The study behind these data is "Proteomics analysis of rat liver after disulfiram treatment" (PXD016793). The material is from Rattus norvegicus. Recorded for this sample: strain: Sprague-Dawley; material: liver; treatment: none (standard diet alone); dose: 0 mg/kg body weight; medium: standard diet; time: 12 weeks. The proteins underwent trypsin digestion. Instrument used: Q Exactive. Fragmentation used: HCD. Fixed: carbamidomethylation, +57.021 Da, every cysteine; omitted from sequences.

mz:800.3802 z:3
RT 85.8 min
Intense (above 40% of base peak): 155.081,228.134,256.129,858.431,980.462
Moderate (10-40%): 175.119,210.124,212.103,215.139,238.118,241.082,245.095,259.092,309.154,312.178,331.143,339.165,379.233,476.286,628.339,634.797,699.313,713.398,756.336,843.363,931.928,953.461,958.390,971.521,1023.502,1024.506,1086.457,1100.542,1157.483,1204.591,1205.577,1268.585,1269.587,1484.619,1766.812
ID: (+42.01)-AAPGTPPPLAPETAGADSGGGSGEHR
Posterior probability: 90%
Modifications: acetylation on the N-terminus; Calculated monoisotopic mass: 2398.1149 Da; Matched intensity: 48%; Bond coverage: 12 of 25; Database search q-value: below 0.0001; Protein: Thymidine phosphorylase (Tymp, Q5FVR2); Residues: 2-27; Measured neutral mass: 2398.119 Da
Ion assignments: 175.119 y1 | 238.118 int. PGT-H2O | 256.129 int. PGT | 312.178 y2 | 339.165 b4 | 379.233 int. PPLA | 476.286 int. PPPLA | 699.313 y7 | 756.336 y8 | 843.363 y9 | 931.928 y20²⁺ | 958.390 y10 | 980.462 y21²⁺ | 1086.457 y12 | 1157.483 y13 | 1484.619 y16